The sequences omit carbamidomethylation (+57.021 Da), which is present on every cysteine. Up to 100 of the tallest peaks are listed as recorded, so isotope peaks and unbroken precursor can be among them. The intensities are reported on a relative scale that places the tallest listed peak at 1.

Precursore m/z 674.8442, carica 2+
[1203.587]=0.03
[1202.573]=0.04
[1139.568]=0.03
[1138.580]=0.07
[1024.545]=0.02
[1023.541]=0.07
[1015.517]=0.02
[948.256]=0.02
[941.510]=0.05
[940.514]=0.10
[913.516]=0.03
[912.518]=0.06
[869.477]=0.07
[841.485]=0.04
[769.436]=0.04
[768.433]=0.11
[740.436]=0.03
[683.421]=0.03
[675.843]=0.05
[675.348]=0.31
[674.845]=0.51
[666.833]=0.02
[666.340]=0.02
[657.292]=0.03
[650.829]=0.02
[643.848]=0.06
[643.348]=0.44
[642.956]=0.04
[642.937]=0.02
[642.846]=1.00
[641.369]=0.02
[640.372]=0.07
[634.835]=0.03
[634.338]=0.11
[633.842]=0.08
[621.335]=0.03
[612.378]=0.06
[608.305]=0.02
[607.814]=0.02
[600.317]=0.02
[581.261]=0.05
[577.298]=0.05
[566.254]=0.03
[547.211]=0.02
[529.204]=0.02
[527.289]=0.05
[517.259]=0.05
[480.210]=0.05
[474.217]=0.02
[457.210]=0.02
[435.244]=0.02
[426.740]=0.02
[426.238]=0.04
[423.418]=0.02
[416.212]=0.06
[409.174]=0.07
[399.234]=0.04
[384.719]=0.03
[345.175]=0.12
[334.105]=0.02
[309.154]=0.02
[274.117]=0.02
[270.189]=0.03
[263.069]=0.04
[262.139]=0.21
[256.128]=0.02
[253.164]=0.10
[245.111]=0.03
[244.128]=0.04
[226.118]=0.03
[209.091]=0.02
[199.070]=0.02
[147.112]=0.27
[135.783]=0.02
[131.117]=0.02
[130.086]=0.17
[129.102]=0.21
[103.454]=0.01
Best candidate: IREQLQTAM(+15.99)DK (confidence 0.99)
Mods: oxidation on M9 | Elemental formula: C55H97N17O20S | Precursor mass error: -5.8 ppm | Explained intensity: 82% | Neutral mass: 1347.674 Da
What each peak is:
mz,ion
129.102,y1-H2O
130.086,y1-NH3
147.112,y1
244.128,y2-H2O
245.111,y2-NH3
253.164,b2-NH3
262.139,y2
270.189,b2
334.105,int. AM(+15.99)D
345.175,y3-CH4SO
384.719,b6++
399.234,b3
409.174,y3
416.212,y4-CH4SO
426.238,b7-H2O++
426.740,b7-H2O++ M+1
435.244,b7++
480.210,y4
517.259,y5-CH4SO
527.289,b4
581.261,y5
612.378,a5
640.372,b5
642.846,precursor-CH4SO++
643.348,precursor-CH4SO++ M+1
643.848,precursor-CH4SO++ M+2
666.340,precursor-NH3++
674.845,precursor++
675.348,precursor++ M+1
740.436,a6
768.433,b6
769.436,b6 M+1
841.485,a7
869.477,b7
912.518,a8
913.516,a8 M+1
940.514,b8
941.510,b8 M+1
1138.580,b10-CH4SO
1202.573,b10
1203.587,b10 M+1

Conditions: Sample origin: Salmo salar. Sample details: material: blood serum. Digest: trypsin. Acquisition details: instrument Q Exactive, fragmentation HCD.